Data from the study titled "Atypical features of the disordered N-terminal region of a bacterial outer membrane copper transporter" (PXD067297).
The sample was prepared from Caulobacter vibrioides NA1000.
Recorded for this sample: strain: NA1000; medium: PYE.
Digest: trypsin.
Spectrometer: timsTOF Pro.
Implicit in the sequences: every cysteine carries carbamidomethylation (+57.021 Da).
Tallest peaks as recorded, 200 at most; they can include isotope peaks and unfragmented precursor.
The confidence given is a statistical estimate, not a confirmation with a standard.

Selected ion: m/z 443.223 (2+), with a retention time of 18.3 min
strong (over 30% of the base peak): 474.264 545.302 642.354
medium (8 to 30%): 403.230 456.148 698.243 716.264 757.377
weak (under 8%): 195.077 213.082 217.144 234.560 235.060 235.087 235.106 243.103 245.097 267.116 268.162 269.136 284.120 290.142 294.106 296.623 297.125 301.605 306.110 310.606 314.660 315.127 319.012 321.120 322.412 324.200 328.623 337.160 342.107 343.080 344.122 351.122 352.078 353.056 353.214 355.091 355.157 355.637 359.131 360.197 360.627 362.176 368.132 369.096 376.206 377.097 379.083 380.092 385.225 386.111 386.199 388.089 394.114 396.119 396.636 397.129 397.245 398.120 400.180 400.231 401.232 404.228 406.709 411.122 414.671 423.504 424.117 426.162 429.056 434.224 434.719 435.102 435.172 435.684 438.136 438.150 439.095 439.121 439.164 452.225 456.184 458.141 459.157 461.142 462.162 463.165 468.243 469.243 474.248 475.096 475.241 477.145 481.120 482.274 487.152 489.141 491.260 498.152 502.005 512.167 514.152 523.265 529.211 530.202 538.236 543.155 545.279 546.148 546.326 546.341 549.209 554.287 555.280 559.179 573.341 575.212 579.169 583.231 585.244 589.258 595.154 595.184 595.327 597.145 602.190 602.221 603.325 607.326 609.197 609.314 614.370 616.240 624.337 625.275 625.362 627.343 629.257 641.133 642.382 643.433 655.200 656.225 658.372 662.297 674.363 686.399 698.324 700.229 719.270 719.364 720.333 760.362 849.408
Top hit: GADPAALDR (99%)
Elemental formula: C36H60N12O14
Calculated monoisotopic mass: 884.4352 Da
Explained intensity: 46%
Cleavages seen: 6 of 8
Taxon: Caulobacter vibrioides
Residues whose order the peaks leave open: G1-A2, D8-R9
Marked peaks: 642.354 [y6], 545.302 [y5], 474.264 [y4], 757.377 [y7], 403.230 [y3], 624.337 [y6-H2O], 290.142 [y2], 468.243 [internal-PAALD], 386.199 [y3-NH3], 434.224 [precursor-H2O++], 284.120 [internal-ADP], 355.157 [internal-ADPA], 469.243 [internal-PAALD iso1], 353.214 [internal-PAAL]